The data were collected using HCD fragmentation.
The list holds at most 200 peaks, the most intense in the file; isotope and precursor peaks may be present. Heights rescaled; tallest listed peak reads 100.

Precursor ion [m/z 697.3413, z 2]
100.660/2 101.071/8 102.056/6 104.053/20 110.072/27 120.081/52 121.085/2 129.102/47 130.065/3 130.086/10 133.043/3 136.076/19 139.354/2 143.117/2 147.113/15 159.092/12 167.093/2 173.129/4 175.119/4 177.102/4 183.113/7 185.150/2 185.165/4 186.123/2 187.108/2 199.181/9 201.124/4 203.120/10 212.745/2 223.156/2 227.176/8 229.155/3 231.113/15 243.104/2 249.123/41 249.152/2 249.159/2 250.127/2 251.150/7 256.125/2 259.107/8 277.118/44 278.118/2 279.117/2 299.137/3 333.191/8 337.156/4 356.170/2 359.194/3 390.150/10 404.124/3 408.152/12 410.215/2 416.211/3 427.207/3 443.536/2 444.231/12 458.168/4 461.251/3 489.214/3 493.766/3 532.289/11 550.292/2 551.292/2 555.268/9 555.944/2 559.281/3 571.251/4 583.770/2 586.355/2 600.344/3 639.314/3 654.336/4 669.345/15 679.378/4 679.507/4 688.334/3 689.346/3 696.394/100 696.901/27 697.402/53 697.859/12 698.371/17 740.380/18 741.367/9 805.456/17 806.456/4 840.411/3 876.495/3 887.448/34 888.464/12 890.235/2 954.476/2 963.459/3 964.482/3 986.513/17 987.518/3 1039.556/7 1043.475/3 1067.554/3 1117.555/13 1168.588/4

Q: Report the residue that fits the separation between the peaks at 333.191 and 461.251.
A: Between the peaks lies a gap of 128.060, matching glutamine (Q), for which the residue mass is 128.059.

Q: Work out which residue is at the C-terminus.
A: Lysine, K.

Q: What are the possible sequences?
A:
1) EFMVFAHAQWK | 99%

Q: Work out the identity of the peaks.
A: 147.113 [y(1)], 333.191 [y(2)], 461.251 [y(3)], 532.289 [y(4)], 669.345 [y(5)], 740.380 [y(6)], 887.448 [y(7)], 444.231 [y(7)^2], 986.513 [y(8)], 493.766 [y(8)^2], 1117.555 [y(9)], 559.281 [y(9)^2], 277.118 [b(2)], 408.152 [b(3)], 129.102 [y(1)-H2O], 130.086 [y(1)-NH3], 259.107 [b(2)-H2O], 390.150 [b(3)-H2O], 489.214 [b(4)-H2O], 1043.475 [b(9)-H2O], 102.056 [a(1)], 249.123 [a(2)], 688.334 [p-H2O^2], 279.117 [int. FM], 356.170 [int. FAH], 427.207 [int. FAHA], 101.071 [imm(Q)], 104.053 [imm(M)], 110.072 [imm(H)], 120.081 [imm(F)], 159.092 [imm(W)], 121.085 [imm(F) iso1], 250.127 [a(2) iso1], 987.518 [y(8) iso1]

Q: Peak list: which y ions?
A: y1, y2, y3, y4, y5, y6, y7, y8 and y9.

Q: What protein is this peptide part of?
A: UDP-glucuronosyltransferase 1A10 (UGT1A10, Q9HAW8), residues 89 to 99.